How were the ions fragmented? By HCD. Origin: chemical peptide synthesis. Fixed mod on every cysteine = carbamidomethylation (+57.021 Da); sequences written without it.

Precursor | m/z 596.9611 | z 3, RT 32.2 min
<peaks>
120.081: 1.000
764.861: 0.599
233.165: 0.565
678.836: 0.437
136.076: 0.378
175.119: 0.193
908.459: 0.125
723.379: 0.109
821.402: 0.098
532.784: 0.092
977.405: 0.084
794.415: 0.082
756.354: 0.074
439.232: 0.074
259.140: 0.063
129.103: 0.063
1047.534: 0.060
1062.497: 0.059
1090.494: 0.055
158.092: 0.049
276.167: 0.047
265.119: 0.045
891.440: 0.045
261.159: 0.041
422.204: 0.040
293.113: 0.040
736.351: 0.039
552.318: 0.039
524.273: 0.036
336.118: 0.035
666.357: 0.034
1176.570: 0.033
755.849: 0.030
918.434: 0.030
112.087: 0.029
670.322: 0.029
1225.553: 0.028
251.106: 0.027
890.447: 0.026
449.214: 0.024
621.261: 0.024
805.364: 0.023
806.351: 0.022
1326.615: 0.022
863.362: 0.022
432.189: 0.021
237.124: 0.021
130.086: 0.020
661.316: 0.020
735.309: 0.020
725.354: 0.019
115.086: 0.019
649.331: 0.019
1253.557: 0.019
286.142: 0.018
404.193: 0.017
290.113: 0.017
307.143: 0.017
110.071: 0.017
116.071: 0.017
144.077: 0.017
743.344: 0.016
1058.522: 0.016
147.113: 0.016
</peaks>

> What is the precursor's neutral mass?
1787.861 Da, the result of (m/z minus 1.00728) times 3.

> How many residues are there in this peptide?
15 residues long.

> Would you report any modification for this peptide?
None.

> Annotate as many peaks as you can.
175.119  y1 +R
276.167  y2 +T
439.232  y3 +Y
552.318  y4 +L
666.357  y5 +N
723.379  y6 +G
794.415  y7 +A
908.459  y8 +N
532.784  y9(2+) +R
678.836  y11(2+) +YE
736.351  y12(2+) +D
764.861  y13(2+) +G
821.402  y14(2+) +I
261.159  b2 +FI
158.092  y1-NH3
259.140  y2-NH3
422.204  y3-NH3
649.331  y5-NH3
890.447  y8-H2O
891.440  y8-NH3
1047.534  y9-NH3
524.273  y9-NH3(2+)
1176.570  y10-NH3
670.322  y11-NH3(2+)
755.849  y13-H2O(2+)
756.354  y13-NH3(2+)
233.165  a2
237.124  YT-CO internal
265.119  YT internal
286.142  IGD internal
293.113  YE internal
336.118  GDY internal
449.214  YER internal
112.087  Imm-R-NH3
120.081  Imm-F
136.076  Imm-Y

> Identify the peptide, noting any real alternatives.
FIGDYERNAGNLYTR, near certain